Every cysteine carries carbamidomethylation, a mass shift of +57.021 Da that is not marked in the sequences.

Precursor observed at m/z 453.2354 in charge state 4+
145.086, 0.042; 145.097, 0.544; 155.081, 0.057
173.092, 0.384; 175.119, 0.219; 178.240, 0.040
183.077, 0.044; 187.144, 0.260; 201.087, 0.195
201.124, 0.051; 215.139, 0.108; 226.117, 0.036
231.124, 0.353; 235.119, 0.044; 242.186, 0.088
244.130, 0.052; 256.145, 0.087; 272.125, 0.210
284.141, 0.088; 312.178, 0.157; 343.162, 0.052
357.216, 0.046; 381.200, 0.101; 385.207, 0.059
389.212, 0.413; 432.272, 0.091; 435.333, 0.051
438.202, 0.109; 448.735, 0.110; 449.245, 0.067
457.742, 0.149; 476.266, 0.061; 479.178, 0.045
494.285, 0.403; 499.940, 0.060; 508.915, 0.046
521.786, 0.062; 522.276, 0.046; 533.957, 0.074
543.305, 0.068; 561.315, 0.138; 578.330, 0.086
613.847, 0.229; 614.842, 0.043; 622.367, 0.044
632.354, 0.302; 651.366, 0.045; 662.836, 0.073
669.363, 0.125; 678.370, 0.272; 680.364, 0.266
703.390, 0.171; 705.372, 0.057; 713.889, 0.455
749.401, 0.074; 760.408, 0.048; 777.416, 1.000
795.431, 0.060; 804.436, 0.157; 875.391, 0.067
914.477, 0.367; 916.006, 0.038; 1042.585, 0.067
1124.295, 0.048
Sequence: ITAAEALKHPWIS[Phospho]HR, confident
Modifications: phosphorylation on S13
Calculated monoisotopic mass: 1808.9087 Da
Intensity explained: 75%
Protein match: Calcium/calmodulin-dependent protein kinase type II subunit alpha (Camk2a, P11798)
Location: 260-274
Species: Mus musculus
Fragment assignments:
145.10	TA-28 internal
155.08	TA-18 internal
173.09	TA internal
175.12	y1
183.08	AE-18 internal
187.14	a2
201.09	AE internal
215.14	b2
226.12	TAA-18 internal
235.12	HP internal
242.19	LK internal
244.13	TAA internal
256.15	PW-28 internal
272.13	AAE internal
284.14	PW internal
312.18	y2
343.16	AAEA internal
357.22	b4
381.20	y3-98
385.21	AEAL internal
389.21	y6-98^2
438.20	y6^2
448.74	precursor-18^4
457.74	y7-98^2
479.18	y3
494.29	y4-98
508.92	y12^3
521.79	y8-98^2
578.33	y9-98^2
613.85	y10-98^2
662.84	y10^2
678.37	y11-98^2
680.36	y5-98
713.89	y12-98^2
749.40	y13-98^2
777.42	y6-98
875.39	y6
914.48	y7-98

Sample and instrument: The sample is from Mus musculus. Sample conditions: strain: C57; material: sensorimotor cortex homogenate; treatment: monomeric alpha-synuclein (control); time: 3 months post-injection; extract: phosphopeptide enrichment (PolyMAC). Cleaved with trypsin. Note that the data were acquired on Orbitrap Fusion Lumos with HCD fragmentation.